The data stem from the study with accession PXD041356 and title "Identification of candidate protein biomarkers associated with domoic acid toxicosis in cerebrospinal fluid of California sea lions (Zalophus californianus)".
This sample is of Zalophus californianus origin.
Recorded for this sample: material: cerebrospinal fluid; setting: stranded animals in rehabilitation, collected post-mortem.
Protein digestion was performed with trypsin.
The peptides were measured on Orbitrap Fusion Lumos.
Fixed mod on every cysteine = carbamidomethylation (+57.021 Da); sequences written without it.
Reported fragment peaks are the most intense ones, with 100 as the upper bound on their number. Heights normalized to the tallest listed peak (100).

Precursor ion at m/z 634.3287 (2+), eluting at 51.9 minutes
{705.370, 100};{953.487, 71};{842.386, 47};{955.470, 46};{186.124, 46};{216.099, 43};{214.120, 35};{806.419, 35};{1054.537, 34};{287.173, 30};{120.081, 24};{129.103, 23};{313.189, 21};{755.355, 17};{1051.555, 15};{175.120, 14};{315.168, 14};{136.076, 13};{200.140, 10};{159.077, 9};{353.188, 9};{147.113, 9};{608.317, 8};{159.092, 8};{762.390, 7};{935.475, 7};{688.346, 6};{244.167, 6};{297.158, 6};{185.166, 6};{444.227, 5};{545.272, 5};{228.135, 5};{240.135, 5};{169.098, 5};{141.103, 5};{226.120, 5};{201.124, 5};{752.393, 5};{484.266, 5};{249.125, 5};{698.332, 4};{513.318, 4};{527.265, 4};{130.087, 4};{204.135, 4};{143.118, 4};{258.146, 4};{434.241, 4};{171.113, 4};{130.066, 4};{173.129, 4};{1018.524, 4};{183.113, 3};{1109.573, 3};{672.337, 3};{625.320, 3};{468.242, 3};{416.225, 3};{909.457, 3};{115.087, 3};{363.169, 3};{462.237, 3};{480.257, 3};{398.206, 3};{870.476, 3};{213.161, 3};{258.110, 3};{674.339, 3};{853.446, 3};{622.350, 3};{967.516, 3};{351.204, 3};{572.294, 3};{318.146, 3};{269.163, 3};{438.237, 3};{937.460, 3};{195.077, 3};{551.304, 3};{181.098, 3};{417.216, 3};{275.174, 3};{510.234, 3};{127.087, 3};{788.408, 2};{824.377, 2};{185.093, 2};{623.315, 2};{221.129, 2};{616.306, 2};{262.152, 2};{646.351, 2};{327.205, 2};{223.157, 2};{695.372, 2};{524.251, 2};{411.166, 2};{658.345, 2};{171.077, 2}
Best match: TGGVFTPGAAFSR (secure, 99%)
PTMs: none
Theoretical neutral mass: 1266.6357 Da
Precursor mass error: +5.6 ppm
Backbone bonds with an ion: 9 of 12
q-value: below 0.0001
From protein: Saccharopine dehydrogenase-like oxidoreductase (SCCPDH, A0A6J2ELR0)
Protein positions: 395-407
Residues whose order the peaks leave open: T1-G2, G8-A9, A10-F11
Fragment annotation:
imm. F: 120.081
b2: 159.077
y1: 175.120
int GGV: 214.120
b3: 216.099
int FT-CO: 221.129
int PGA: 226.120
int FT: 249.125
y2: 262.152
a4: 287.173
b4-H2O: 297.158
b4: 315.168
y7 2+: 353.188
a5: 434.241
b5-H2O: 444.227
b5: 462.237
y9-H2O 2+: 468.242
y4: 480.257
b6-H2O: 545.272
y6: 608.317
precursor-H2O 2+: 625.320
y7-NH3: 688.346
y7: 705.370
y8: 806.419
y9-H2O: 935.475
y9: 953.487
y11: 1109.573